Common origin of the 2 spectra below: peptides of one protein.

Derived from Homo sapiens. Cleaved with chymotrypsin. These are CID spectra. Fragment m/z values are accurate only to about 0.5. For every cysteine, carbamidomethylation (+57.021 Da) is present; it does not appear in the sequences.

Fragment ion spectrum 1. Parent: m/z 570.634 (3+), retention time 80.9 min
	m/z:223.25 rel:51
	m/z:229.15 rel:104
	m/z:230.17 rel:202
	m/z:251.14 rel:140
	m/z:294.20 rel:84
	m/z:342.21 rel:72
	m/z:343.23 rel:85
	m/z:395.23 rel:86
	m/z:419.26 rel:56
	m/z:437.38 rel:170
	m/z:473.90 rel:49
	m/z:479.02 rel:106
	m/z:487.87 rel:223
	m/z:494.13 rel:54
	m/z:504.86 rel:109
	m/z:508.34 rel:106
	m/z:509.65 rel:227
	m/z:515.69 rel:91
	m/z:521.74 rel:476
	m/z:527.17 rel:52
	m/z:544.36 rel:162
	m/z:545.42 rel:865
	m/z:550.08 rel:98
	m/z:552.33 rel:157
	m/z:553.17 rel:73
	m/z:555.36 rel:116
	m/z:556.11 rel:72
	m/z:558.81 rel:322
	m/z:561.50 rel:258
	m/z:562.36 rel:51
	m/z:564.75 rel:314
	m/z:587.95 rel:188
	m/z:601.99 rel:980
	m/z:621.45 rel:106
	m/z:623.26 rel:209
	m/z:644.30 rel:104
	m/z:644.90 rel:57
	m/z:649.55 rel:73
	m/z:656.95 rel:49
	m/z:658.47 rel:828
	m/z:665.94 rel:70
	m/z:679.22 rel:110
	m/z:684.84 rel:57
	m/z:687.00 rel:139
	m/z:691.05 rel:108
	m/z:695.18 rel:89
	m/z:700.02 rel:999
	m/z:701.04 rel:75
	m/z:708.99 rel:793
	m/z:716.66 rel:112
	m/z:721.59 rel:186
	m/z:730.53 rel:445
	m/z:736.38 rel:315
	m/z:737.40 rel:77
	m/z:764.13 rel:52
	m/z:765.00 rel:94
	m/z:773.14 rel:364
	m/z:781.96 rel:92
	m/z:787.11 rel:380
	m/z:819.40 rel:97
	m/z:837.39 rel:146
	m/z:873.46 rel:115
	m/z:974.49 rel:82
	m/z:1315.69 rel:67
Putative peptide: HLENELTHDIITKF
Probability correct: 99%
Fragment annotation: 294.20 y2 +KF, 395.23 y3 +T, 508.34 y4 +I, 621.45 y5 +I, 873.46 y7 +HD, 437.38 y7++, 544.36 y9++ +LT, 665.94 y11++ +NE, 730.53 y12++ +E, 787.11 y13++ +L, 251.14 b2 +HL, 494.13 b4 +EN, 623.26 b5 +E, 837.39 b7 +LT, 419.26 b7++, 545.42 b9++ +HD, 601.99 b10++ +I, 1315.69 b11 +I, 658.47 b11++, 708.99 b12++ +T, 773.14 b13++ +K, 515.69 b13+++, 656.95 y11-H2O++, 721.59 y12-H2O++, 819.40 b7-H2O, 649.55 b11-H2O++, 700.02 b12-H2O++, 764.13 b13-H2O++, 223.25 a2, 487.87 y8++ or b8++, 736.38 y6 or b6, 974.49 y8 or b8, 564.75 parent-H2O+++

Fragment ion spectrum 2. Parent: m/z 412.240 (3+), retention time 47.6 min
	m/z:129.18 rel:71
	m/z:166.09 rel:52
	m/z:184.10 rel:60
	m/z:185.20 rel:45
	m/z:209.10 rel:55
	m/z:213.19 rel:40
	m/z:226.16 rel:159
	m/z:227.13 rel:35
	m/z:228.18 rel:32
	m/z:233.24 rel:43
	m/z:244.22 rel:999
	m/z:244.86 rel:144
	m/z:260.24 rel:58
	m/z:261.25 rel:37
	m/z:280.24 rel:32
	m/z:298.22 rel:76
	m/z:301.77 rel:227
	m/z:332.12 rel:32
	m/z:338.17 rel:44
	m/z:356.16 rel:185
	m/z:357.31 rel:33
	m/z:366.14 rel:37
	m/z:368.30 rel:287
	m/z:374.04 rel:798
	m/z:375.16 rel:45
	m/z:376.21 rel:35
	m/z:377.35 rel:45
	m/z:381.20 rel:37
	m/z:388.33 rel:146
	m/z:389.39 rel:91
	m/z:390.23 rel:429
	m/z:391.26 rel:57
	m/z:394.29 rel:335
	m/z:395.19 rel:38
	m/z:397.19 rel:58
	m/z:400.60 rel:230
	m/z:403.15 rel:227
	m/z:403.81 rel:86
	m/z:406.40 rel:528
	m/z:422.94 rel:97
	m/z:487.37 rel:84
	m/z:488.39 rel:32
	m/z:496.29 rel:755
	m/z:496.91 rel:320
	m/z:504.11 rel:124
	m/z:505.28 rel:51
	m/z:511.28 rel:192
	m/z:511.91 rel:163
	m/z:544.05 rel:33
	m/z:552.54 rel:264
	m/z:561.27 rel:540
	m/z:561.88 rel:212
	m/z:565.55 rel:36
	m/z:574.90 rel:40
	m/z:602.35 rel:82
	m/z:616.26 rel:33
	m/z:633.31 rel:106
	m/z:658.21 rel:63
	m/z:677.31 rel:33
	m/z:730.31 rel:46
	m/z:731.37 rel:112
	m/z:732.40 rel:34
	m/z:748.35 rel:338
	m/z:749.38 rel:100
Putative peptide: DKFLEDVKKL
Probability correct: 99%
Fragment annotation: 260.24 y2 +KL, 388.33 y3 +K, 487.37 y4 +V, 602.35 y5 +D, 301.77 y5++, 731.37 y6 +E, 422.94 y7++ +L, 496.29 y8++ +F, 374.04 y9+++ +K, 633.31 b5, 748.35 b6 +D, 552.54 b9++ +VKK, 226.16 b2-H2O, 730.31 b6-H2O, 244.22 b2 or y4++, 406.40 parent-H2O+++, 732.40 y6 13C, 749.38 b6 13C

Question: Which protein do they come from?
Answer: Alpha-1-antitrypsin (SERPINA1, P01009).

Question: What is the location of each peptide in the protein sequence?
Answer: DKFLEDVKKL (152-161), HLENELTHDIITKF (286-299).

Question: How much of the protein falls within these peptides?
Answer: Covered: 24 of 418 residues = 6%.